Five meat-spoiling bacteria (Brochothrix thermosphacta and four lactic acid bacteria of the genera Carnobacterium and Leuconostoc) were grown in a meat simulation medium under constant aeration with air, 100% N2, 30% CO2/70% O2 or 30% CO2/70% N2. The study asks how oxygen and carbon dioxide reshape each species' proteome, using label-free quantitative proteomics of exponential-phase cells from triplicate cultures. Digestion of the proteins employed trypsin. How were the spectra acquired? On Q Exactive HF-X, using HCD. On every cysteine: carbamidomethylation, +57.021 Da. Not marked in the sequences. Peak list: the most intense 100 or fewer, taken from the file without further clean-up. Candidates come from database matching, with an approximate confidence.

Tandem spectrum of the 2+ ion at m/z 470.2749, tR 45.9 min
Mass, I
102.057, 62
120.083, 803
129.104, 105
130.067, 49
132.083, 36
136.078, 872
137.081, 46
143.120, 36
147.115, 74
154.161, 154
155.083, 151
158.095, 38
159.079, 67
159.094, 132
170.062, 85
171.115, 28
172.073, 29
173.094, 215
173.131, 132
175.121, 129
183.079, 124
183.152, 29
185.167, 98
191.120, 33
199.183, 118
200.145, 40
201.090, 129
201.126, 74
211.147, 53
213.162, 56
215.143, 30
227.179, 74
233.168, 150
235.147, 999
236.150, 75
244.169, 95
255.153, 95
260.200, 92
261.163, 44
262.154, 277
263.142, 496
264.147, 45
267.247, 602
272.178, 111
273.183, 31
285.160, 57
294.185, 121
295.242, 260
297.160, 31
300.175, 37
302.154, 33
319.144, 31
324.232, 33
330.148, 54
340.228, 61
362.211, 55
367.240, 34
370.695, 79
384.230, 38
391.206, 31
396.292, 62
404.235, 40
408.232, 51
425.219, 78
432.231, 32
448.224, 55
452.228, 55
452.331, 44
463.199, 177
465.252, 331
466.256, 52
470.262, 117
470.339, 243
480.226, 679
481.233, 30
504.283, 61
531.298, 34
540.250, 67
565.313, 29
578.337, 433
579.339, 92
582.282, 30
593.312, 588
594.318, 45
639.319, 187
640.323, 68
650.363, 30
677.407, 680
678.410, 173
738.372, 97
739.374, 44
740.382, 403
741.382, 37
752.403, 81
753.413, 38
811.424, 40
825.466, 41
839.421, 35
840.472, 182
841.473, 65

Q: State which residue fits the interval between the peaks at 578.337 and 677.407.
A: For a gap of 99.070, the match is valine (V), with residue mass 99.068.

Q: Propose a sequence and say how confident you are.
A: VYVIGNFK 99%

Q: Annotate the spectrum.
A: a2 (235.147); immonium Y (136.078); immonium F (120.083); y6 (677.407); b2 (263.142); y5 (578.337); y4 (465.252); y7 (840.472); y6 iso1 (678.410); y2 (294.185); y1-H2O (129.104); internal-VI-CO (185.167); y5 iso1 (579.339); a2 iso1 (236.150); y1 (147.115); y7 iso1 (841.473); internal-IGN (285.160); internal-VI (213.162); b3 (362.211); y4-NH3 (448.224); y4 iso1 (466.256); y3 (408.232); immonium Y iso1 (137.081); b2 iso1 (264.147); internal-VIGN (384.230); internal-IG-CO (143.120); internal-IGNF (432.231); y3-NH3 (391.206); internal-GNF (319.144); internal-GN (172.073); internal-IG (171.115)

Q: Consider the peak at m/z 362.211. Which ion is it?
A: m/z 362.211, ion b3, the first 3 residues (VYV), charge 1+.

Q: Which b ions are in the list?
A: b2 and b3.

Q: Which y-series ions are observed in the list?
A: y1, y2, y3, y4, y5, y6 and y7.